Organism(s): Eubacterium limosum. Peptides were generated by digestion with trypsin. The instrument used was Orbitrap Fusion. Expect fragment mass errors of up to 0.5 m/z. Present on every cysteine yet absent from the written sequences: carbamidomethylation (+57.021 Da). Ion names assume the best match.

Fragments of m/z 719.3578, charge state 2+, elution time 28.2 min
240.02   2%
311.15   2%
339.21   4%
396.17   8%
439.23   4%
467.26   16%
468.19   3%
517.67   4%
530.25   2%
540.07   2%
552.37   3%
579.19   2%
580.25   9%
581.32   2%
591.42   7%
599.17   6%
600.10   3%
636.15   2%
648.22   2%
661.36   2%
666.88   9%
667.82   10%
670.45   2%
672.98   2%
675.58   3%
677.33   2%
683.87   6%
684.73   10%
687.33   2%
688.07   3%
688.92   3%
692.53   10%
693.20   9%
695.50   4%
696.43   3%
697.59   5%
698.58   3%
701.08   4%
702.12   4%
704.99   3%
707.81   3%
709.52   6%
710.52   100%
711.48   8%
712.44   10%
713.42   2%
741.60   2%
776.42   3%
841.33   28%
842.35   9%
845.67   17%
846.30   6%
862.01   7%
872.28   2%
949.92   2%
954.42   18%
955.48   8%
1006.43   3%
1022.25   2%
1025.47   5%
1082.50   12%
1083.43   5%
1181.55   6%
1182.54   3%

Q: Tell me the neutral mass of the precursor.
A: (m/z − 1.00728) × 2 = 1436.701 Da.

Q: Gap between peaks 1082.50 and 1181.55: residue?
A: The two peaks differ by 99.05; this matches valine (V), residue mass 99.07.

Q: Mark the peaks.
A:
439.23 → y3 +YEK
599.17 → y4 +C
712.44 → y5 +L
841.33 → y6 +E
954.42 → y7 +I
1025.47 → y8 +A
1082.50 → y9 +G
1181.55 → y10 +V
591.42 → y10++
240.02 → b2-NH3
339.21 → b3-NH3
396.17 → b4-NH3
467.26 → b5-NH3
580.25 → b6-NH3
710.52 → precursor-H2O++
468.19 → b5-NH3 13C
581.32 → b6-NH3 13C
713.42 → y5 13C
842.35 → y6 13C
955.48 → y7 13C
1083.43 → y9 13C
1182.54 → y10 13C

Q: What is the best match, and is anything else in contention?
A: QQVGAIELCYEK (high, 99%)